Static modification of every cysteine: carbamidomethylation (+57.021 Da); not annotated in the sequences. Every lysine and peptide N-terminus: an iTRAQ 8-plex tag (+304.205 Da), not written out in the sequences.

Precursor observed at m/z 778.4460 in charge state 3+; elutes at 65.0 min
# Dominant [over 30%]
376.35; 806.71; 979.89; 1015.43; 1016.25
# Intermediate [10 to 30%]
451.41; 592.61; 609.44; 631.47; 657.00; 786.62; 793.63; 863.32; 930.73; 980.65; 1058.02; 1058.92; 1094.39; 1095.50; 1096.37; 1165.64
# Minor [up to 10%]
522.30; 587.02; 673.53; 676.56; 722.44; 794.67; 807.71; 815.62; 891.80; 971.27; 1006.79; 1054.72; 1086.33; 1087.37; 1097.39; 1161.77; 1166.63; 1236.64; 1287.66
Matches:
- APSIIFIDELDAIGTK with a sodium ion in place of a proton (+21.982 Da) (unlocalised): fairly confident
Interpreted peaks: b(1) = 376.35; y(1) = 451.41; y(8)^2+ = 587.02; y(3) = 609.44; b(9)^2+ = 657.00; b(4) = 673.53; y(4) = 722.44; b(5) = 786.62; y(5) = 793.63; y(5) M+1 = 794.67; b(12)^2+ = 806.71; b(13)^2+ = 863.32; b(14)^2+ = 891.80; y(15)^2+ = 979.89; b(8) = 1161.77; y(9) = 1287.66

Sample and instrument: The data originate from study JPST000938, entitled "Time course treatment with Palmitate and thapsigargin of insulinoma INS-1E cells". Material from Rattus rattus was analysed. The sample: material: INS-1E insulinoma cells; strain: INS-1E. Protease: trypsin. Mass spectrometer LTQ Orbitrap Velos, fragmentation CID. Low-resolution MS/MS; allow 0.5 m/z on fragment masses.